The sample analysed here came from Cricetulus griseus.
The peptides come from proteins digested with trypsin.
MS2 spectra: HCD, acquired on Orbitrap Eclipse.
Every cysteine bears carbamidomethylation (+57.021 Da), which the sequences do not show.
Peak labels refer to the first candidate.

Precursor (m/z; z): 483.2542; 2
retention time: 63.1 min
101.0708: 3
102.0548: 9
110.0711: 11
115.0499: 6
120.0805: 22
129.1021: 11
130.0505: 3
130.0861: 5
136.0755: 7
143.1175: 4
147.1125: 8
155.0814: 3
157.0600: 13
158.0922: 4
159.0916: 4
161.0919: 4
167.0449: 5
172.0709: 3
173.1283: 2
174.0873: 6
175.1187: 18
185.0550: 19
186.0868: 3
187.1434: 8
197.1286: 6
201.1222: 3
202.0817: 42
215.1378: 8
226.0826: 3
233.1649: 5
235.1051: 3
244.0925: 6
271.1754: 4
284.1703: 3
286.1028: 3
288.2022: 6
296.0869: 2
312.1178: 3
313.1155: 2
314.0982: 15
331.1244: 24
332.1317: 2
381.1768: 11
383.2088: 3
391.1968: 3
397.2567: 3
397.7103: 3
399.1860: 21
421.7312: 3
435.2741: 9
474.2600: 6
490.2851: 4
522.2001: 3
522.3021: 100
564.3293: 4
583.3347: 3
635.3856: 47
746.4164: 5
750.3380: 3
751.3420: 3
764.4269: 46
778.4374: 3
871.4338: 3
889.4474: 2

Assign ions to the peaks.
y1+ +R 175.1187 | y2+ +I 288.2022 | y3+ +F 435.2741 | y4+ +S 522.3021 | y5+ +I 635.3856 | y6+ +E 764.4269 | b2+ +SN 202.0817 | b3+ +E 331.1244 | y1-NH3+ 158.0922 | y2-NH3+ 271.1754 | y6-H2O+ 746.4164 | b2-NH3+ 185.0550 | b3-H2O+ 313.1155 | b3-NH3+ 314.0982 | a2+ 174.0873 | int. IS-CO 173.1283 | int. IS 201.1222 | int. NE-H2O 226.0826 | int. SF 235.1051 | int. NE 244.0925 | imm E 102.0548 | imm F 120.0805

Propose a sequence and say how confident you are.
SNEISFIR 99%

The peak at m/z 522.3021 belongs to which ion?
At m/z 522.3021 the ion is y4+, which denotes the last 4 residues (SFIR), charge 1+.

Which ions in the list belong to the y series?
y1, y2, y3, y4, y5 and y6.